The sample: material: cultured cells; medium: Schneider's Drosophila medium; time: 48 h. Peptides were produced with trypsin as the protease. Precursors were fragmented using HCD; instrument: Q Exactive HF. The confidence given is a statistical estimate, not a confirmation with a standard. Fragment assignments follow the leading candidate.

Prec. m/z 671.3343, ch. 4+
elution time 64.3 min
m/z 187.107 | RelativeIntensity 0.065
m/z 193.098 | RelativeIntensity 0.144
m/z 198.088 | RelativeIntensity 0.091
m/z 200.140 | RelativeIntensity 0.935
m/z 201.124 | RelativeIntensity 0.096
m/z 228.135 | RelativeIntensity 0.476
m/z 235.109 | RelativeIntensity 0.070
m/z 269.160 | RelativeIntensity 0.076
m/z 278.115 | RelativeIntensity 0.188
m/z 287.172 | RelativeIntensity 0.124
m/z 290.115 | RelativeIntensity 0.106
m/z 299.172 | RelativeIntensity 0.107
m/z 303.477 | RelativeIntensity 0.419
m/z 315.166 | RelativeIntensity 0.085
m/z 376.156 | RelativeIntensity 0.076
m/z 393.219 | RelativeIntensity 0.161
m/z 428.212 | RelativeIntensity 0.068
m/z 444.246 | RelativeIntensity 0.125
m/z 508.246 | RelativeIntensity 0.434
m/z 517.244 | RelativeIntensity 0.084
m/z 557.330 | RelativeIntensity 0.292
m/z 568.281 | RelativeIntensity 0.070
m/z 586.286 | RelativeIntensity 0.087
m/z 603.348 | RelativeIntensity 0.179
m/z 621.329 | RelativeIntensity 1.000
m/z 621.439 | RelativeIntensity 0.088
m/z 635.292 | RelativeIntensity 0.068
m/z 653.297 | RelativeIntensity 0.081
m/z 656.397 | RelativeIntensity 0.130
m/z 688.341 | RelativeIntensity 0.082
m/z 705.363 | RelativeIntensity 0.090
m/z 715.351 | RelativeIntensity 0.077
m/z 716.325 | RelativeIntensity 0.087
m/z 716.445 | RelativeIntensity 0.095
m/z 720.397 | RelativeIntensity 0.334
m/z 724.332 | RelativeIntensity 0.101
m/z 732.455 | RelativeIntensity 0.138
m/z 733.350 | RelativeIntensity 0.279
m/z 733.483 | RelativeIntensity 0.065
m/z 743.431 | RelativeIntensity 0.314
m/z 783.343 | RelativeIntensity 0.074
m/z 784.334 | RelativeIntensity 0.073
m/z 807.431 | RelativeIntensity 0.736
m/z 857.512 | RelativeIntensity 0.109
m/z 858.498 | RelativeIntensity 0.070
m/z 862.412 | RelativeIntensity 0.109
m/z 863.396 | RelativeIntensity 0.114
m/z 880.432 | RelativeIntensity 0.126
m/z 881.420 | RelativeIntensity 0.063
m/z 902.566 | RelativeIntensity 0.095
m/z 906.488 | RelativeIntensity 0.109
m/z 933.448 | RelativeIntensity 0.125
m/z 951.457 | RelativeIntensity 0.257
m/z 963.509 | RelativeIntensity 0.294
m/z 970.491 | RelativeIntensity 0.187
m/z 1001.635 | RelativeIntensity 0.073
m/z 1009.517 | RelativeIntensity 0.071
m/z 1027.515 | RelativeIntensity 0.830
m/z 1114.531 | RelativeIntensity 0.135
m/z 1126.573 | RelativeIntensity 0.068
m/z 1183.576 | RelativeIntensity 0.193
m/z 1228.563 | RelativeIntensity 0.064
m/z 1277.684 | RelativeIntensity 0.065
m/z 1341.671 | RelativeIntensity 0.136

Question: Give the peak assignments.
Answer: y3+ 393.219; y4+ 508.246; y5+ 621.329; y6+ 720.397; y7+ 807.431; y8+ 970.491; y9+ 1027.515; y10+ 1126.573; b2+ 228.135; b3+ 299.172; b4+ 428.212; b6+ 586.286; b7+ 733.350; b8+ 880.432; b9+ 951.457; b10+ 1114.531; b11+ 1228.563; b12+ 1341.671; y4-CH4SO+ 444.246; y5-CH4SO+ 557.330; y6-CH4SO+ 656.397; y7-CH4SO+ 743.431; y9-H2O+ 1009.517; y13-CH4SO+ 1277.684; y22-H2O++ 1183.576; b6-H2O+ 568.281; b7-H2O+ 715.351; b7-NH3+ 716.325; b8-H2O+ 862.412; b8-NH3+ 863.396; b9-H2O+ 933.448; a2+ 200.140; a7+ 705.363; internal SV 187.107; internal AY 235.109; internal YN 278.115; internal GTGV 315.166; internal LDM[Oxidation] 376.156

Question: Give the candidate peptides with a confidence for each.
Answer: NIAETGFFAYNLGTGVGYSVLDM[Oxidation]VK, 99%

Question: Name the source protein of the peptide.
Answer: UDP-glucose 4-epimerase (Gale, Q9W0P5), residues 261 to 285.

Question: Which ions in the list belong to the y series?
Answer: y3, y4, y5, y6, y7, y8, y9 and y10.